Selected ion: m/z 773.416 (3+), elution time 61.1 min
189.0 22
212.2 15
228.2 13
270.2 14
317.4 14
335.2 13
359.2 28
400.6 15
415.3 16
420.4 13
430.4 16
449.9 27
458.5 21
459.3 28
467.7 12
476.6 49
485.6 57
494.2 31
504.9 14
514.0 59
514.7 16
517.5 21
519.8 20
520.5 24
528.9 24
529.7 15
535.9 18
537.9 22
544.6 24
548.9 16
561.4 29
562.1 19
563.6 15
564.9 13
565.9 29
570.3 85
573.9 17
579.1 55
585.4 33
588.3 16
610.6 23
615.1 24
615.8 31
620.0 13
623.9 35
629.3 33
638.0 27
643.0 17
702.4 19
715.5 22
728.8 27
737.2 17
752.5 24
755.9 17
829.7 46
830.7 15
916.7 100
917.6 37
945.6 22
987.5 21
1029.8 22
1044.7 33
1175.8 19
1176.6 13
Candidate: TSEQLRNSASTVQSTLNAAVLK
How sure: near certain, 99%
PTMs: none | Elemental formula: C96H168N30O36 | Intensity explained: 27% | Bond coverage: 9 of 21 | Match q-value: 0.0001 | Protein's organism: Methylorubrum extorquens | Observed mass: 2317.226 Da | Stretches of unproven order: T1-R6, N7-A9, Q13-S14, N17-A18, A19-K22
Annotation:
430.4,y4
537.9,b10(2+)
588.3,b11(2+)
615.8,y6
629.3,b12-18(2+)
638.0,b12(2+)
715.5,b6
728.8,y7
829.7,y8
830.7,y8 M+1
916.7,y9 or b8
987.5,b9
1044.7,y10
1175.8,b11
1176.6,b11 M+1

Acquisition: The sample analysed here came from Methylorubrum extorquens PA1. The study examines how rare-earth elements such as La3+ regulate methanol dehydrogenases and other proteins in the phyllosphere bacterium Methylobacterium extorquens PA1. Proteomes of bacteria recovered from Arabidopsis thaliana leaves (in planta) were compared with those of bacteria grown on plates, and La3+-regulated proteins were identified in defined media. Proteins were proteolysed with trypsin. Spectra were recorded on Orbitrap Fusion using HCD fragmentation. The fragment scans are low resolution (about ±0.5 m/z).